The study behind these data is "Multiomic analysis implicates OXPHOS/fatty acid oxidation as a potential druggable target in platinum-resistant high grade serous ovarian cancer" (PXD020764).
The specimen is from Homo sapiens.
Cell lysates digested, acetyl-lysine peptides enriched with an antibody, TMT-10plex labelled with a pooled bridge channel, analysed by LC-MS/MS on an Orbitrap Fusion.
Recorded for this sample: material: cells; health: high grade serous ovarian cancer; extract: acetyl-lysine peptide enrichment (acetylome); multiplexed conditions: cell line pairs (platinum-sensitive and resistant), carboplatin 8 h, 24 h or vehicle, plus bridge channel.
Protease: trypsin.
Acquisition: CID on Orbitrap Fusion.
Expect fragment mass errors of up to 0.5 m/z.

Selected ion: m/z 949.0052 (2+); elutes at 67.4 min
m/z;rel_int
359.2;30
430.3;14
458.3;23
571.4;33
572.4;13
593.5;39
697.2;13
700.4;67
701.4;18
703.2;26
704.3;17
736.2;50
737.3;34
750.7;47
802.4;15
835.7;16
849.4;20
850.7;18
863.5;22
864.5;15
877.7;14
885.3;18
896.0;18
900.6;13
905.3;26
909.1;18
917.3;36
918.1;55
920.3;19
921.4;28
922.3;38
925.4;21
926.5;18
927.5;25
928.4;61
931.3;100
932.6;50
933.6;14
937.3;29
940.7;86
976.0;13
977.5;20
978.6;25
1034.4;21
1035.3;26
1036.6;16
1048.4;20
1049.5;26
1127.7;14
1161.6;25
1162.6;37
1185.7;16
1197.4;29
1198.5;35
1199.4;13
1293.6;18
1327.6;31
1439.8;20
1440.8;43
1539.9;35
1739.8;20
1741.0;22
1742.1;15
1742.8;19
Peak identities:
| m/z | ion |
|---|---|
| 736.2 | y6 |
| 849.4 | y7 +I |
| 920.3 | y8 +A |
| 1034.4 | y9 +N |
| 1197.4 | y10 +Y |
| 1439.8 | y12 +LE |
| 359.2 | b1 +(+229.16)-E |
| 458.3 | b2 +V |
| 571.4 | b3 +L |
| 700.4 | b4 +E |
| 863.5 | b5 +Y |
| 977.5 | b6 +N |
| 1048.4 | b7 +A |
| 1161.6 | b8 +I |
| 430.3 | a2 |
| 572.4 | b3 isotope |
| 701.4 | b4 isotope |
| 864.5 | b5 isotope |
Match: (+229.16)-EVLEYNAIGGK(+42.01)YNR
Reliability: 0.99
Modifications: a TMT 6/10/11-plex tag on the N-terminus and acetylation on K11
Formula: C82[13C]4H134N21[15N]O26
Monoisotopic mass: 1895.9944 Da
Precursor mass error: +0.8 ppm
Bonds covered: 8 of 13
Source protein: Farnesyl pyrophosphate synthase (FDPS, P14324)
Residues: 113-126
Residues whose order the peaks leave open: G9-R14